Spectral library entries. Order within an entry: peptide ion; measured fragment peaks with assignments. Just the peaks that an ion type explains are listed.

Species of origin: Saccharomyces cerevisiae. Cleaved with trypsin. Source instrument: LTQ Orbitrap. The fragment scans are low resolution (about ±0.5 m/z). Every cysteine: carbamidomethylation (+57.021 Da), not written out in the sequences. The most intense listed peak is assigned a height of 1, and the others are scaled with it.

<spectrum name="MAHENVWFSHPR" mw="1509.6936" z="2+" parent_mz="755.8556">
<productMz>272.2 322.4 340.2 409.2 469.2 496.3 566.3 583.3 586.3 643.4 644.5 655.0 682.4 683.4 690.5 829.4 830.6 851.4 868.5 869.4 928.6 929.7 1015.6 1016.5 1042.7 1043.6 1102.5 1171.6 1172.6 1239.7 1240.6</productMz>
<RelativeIntensity>0.167 0.041 0.051 0.115 0.089 0.154 0.046 0.061 0.031 0.297 0.057 1.000 0.339 0.086 0.116 0.571 0.098 0.053 0.204 0.032 0.116 0.042 0.103 0.042 0.358 0.115 0.101 0.189 0.069 0.176 0.054</RelativeIntensity>
<annotation>"y_2" "b_3-H2O" "b_3" "y_3" "b_4" "y_4" "b_5-NH3" "b_5" "y_9(2+)" "y_5" "y_5 iso1" "y_10(2+)" "b_6" "b_6 iso1" "y_11(2+)" "y_6" "y_6 iso1" "b_7-NH3" "b_7" "b_7 iso1" "y_7" "y_7 iso1" "b_8" "b_8 iso1" "y_8" "y_8 iso1" "b_9" "y_9" "y_9 iso1" "b_10" "b_10 iso1"</annotation>
</spectrum>
Estimated probability: 0.99